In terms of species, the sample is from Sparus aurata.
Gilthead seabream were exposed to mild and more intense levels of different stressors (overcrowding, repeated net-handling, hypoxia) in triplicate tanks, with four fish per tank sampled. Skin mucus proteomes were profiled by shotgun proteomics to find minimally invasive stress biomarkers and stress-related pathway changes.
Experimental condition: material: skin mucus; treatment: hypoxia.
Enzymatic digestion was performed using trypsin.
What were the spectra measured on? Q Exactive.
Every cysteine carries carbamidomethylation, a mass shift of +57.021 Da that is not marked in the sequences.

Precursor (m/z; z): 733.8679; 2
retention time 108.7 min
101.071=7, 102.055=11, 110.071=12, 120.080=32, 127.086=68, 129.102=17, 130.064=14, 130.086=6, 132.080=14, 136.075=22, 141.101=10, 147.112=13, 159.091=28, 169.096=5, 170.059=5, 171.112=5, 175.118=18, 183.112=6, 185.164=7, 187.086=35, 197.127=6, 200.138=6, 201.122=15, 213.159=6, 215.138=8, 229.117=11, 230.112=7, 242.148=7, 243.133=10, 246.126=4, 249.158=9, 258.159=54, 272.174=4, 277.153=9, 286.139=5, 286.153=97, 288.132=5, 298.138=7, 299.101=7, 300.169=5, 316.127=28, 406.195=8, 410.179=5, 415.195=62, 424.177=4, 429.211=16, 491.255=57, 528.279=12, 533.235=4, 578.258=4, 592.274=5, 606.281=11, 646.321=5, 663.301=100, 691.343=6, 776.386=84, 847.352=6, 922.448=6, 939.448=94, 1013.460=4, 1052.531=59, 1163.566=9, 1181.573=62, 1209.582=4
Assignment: VWELYIGDTQSR, high, 99%
Error: +0.8 ppm
Share of listed intensity explained: 71%
Cleavages seen: 8 of 11
Protein: Glycine N-methyltransferase (GNMT, A0A671WPK4)
Protein positions: 31-42
Protein's organism: Sparus aurata
Observed mass: 1465.721 Da
Order taken from the database: V1-W2, T9-S11
Matched peaks: imm Q (101.071), imm E (102.055), imm Y (136.075), imm W (159.091), IG internal (171.112), y1 (175.118), EL-CO internal (215.138), TQ internal (230.112), EL internal (243.133), LY-CO internal (249.158), a2 (258.159), LY internal (277.153), IGD internal (286.139), b2 (286.153), WE-CO internal (288.132), WE internal (316.127), ELY internal (406.195), b3 (415.195), WEL internal (429.211), y4 (491.255), b4 (528.279), WELY internal (592.274), y5 (606.281), y6 (663.301), b5 (691.343), y7 (776.386), y8 (939.448), y9 (1052.531), y10-H2O (1163.566), y10 (1181.573)